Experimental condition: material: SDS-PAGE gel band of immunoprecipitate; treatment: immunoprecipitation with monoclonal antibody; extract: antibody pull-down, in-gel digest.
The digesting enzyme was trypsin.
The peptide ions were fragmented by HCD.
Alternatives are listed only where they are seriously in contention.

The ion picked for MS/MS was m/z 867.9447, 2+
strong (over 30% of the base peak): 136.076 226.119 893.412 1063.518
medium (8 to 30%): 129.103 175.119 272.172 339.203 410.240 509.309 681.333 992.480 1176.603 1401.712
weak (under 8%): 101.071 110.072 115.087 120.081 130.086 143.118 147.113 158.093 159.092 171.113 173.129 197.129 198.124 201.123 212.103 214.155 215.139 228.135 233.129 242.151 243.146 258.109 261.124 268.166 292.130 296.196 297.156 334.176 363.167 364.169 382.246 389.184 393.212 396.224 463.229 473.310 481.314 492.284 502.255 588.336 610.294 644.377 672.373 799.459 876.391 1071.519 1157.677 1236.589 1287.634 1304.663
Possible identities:
1. GLYPQLAVPDAFNSSR (99%)
PTMs: none
Chemical formula: C78H119N21O24
Calculated monoisotopic mass: 1733.8737 Da
Error: +0.7 ppm
Share of listed intensity explained: 80%
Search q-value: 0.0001
Organism: Homo sapiens
Assigned peaks: immonium Q = 101.071, immonium F = 120.081, immonium Y = 136.076, a(2) = 143.118, y(1)-NH3 = 158.093, b(2) = 171.113, y(1) = 175.119, int(VP) = 197.129, int(PQ-CO) = 198.124, int(QL-CO) = 214.155, int(PQ) = 226.119, int(YP-CO) = 233.129, int(QL) = 242.151, int(YP) = 261.124, int(AVP) = 268.166, b(3) = 334.176, int(PQL) = 339.203, int(YPQ) = 389.184, int(PQLA) = 410.240, y(4) = 463.229, int(PQLAV) = 509.309, y(5) = 610.294, a(6) = 644.377, b(6) = 672.373, y(6) = 681.333, y(8)-NH3 = 876.391, y(8) = 893.412, y(9) = 992.480, y(10) = 1063.518, y(11) = 1176.603, y(12)-NH3 = 1287.634, y(12) = 1304.663, y(13) = 1401.712